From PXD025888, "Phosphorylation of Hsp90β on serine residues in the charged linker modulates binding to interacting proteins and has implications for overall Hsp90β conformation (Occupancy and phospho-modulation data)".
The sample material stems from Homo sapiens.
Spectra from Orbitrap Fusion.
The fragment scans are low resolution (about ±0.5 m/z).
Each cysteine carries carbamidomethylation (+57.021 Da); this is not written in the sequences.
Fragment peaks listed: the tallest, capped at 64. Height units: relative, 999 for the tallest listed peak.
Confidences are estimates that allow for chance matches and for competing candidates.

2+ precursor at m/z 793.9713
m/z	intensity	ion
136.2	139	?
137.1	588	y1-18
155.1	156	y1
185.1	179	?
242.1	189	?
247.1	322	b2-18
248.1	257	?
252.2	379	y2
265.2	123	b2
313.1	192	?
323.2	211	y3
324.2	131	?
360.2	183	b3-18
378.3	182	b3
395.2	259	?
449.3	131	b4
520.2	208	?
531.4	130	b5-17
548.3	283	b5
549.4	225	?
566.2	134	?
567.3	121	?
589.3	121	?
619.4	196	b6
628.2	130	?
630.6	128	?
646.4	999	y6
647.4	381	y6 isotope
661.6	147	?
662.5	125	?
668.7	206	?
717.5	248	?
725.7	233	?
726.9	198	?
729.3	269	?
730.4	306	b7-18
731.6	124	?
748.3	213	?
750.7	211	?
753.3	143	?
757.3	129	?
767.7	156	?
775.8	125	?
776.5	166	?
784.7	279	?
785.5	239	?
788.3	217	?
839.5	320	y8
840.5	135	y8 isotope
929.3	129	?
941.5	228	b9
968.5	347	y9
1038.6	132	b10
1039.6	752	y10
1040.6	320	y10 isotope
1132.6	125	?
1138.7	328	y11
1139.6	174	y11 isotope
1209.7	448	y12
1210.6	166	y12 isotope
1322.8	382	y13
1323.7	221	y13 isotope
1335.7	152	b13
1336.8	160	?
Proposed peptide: K(+8)QLAVAEGK(+8)PPEAPK(+8)
Posterior probability: 0.99
Lower-ranked matches: n/a
Elemental formula: C52[13C]18H119N13[15N]6O21
Share of listed intensity explained: 58%
Bonds covered: 11 of 14
From protein: Methionine--tRNA ligase, cytoplasmic (MARS1, P56192)
Location: 881-895
Protein's organism: Homo sapiens
Measured neutral mass: 1585.928 Da
Order not shown by the fragments: K1-Q2, G8-K9, P11-E12